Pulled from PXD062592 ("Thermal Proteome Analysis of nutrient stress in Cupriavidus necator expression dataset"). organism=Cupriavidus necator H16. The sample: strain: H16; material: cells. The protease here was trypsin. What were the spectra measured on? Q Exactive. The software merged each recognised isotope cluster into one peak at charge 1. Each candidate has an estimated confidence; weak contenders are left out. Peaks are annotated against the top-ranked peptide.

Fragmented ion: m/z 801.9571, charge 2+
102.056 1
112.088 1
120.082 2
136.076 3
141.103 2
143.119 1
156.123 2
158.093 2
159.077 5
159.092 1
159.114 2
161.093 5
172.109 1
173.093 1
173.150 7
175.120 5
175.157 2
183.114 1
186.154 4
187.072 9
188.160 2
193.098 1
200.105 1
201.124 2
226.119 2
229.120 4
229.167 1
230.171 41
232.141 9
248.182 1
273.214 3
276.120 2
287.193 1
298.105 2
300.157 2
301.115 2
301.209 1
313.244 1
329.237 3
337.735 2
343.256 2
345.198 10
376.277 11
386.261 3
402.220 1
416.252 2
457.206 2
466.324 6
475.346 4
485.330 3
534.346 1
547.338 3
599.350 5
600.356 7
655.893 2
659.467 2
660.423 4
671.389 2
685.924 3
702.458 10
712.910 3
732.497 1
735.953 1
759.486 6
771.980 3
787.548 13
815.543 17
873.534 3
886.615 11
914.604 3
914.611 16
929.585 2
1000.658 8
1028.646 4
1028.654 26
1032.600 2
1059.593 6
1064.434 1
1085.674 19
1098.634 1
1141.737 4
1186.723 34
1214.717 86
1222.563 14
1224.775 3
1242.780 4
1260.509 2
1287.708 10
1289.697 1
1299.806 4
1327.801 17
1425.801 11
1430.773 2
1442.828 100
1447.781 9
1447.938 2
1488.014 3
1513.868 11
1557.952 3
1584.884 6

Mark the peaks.
b9 1442.828
b7 1214.717
intact tag 230.171
a7 1186.723
b5 1028.654
b6 1085.674
b3 815.543
b8 1327.801
a3 787.548
a4 886.615
b9-NH3 1425.801
b10 1513.868
b2 702.458
b1 345.198
internal GE 187.072
a5 1000.658
y2 161.093
internal GE-CO 159.077
b7-NH3^2+ 599.350
internal LD 229.120
a8 1299.806
b4 914.604
b9-H2O^2+ 712.910
internal LD-CO 201.124
internal GEL 300.157
internal NGE 301.115
b8-NH3^2+ 655.893
y3 276.120
imm. E 102.056

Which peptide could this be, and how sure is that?
(+229.16)-DK(+229.16)LVNGELDAA (prob. 99%)

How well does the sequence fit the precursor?
The calculated value is m/z 801.9588, and the resulting error is -2.1 ppm.

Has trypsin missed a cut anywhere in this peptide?
The peptide has 1, after K2.